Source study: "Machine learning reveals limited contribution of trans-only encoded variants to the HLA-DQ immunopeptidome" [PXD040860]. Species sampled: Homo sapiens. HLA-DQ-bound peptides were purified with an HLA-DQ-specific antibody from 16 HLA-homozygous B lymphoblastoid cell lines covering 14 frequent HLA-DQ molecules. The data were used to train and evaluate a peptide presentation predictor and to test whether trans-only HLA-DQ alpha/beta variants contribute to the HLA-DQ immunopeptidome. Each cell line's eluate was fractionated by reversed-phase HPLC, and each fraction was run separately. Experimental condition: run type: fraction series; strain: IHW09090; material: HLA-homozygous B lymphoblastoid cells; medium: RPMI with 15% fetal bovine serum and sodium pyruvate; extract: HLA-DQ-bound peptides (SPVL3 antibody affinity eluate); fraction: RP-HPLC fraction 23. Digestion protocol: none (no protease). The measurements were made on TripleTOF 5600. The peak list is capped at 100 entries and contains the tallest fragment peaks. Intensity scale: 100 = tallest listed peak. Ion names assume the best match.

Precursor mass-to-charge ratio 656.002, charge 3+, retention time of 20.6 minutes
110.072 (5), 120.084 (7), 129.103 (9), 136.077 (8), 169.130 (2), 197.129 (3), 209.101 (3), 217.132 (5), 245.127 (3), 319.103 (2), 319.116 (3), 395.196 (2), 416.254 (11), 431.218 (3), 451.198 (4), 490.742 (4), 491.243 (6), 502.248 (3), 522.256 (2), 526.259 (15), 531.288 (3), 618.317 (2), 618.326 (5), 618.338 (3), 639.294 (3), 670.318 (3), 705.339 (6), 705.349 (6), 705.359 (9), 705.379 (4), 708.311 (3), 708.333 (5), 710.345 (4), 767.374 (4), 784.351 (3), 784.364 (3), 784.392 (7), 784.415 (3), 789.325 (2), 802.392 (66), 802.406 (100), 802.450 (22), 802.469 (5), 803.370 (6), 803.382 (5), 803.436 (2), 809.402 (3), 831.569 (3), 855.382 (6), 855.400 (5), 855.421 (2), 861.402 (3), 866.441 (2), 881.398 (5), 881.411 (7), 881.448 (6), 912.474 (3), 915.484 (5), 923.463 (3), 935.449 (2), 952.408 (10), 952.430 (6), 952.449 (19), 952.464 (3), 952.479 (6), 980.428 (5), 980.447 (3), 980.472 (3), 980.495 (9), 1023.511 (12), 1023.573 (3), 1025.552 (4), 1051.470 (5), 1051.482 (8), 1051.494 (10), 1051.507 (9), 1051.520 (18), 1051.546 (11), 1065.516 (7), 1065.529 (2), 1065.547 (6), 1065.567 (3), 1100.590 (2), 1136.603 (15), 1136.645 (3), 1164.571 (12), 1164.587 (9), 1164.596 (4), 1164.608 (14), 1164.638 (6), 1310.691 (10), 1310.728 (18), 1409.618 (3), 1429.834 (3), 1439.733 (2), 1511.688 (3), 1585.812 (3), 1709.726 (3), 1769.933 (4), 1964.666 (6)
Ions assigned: 110.072: imm. H, 197.129: b2, 416.254: y3, 490.742: b9^2+, 502.248: internal PFWA, 526.259: b10^2+, 531.288: y4, 618.317: y5, 705.349: y6, 710.345: y14-17^2+, 767.374: b15-17^2+, 784.392: y7-18, 802.406: y7, 803.382: y15-17^2+, 809.402: b7, 866.441: b8, 915.484: y8, 952.479: a9, 980.472: b9, 1023.511: a10, 1051.507: b10, 1100.590: y10, 1136.603: a11, 1164.596: b11
Likeliest peptide: VPFWAHAGNAIPSSDQIR
Certainty: 99%
Explained intensity: 32%
Protein match: Protein ERGIC-53 (LMAN1, P49257)
Residues: 64-81
Species: Homo sapiens
Residues the ladder does not order: V1-P2, F3-A7, Q16-R18